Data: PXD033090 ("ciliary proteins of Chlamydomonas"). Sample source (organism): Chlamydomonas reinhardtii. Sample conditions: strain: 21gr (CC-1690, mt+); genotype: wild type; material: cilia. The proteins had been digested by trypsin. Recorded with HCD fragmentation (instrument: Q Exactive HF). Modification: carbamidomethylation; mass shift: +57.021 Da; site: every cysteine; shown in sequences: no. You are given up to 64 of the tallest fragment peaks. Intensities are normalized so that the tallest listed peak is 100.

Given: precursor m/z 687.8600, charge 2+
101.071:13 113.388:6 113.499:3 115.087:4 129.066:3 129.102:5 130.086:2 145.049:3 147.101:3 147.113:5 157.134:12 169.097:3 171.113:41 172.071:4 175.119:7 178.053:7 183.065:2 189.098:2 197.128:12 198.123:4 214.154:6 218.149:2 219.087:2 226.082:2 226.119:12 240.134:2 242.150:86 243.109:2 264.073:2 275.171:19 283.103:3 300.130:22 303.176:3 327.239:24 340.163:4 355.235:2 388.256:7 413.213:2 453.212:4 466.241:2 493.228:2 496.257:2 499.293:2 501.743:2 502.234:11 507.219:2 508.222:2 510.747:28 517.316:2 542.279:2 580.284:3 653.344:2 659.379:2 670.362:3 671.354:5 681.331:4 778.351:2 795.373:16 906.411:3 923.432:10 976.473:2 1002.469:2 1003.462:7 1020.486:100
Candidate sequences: {"LGAIPQNTNYQR": 0.99}
PTMs: none | Precursor error: +0.2 ppm | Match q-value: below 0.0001 | Measured neutral mass: 1373.705 Da | Order taken from the database: L1-G2
Interpreted peaks: imm Q at 101.071; internal GA at 129.066; b2+ at 171.113; y1+ at 175.119; internal PQ-CO at 198.123; a3+ at 214.154; internal PQ at 226.119; b3+ at 242.150; internal QN at 243.109; y2+ at 303.176; a4+ at 327.239; internal PQN at 340.163; b4+ at 355.235; y7-H2O++ at 453.212; y3+ at 466.241; y8-H2O++ at 501.743; y8-NH3++ at 502.234; internal TNYQ at 507.219; y8++ at 510.747; y4+ at 580.284; y5+ at 681.331; y6-NH3+ at 778.351; y6+ at 795.373; y7-NH3+ at 906.411; y7+ at 923.432; y8-H2O+ at 1002.469; y8-NH3+ at 1003.462; y8+ at 1020.486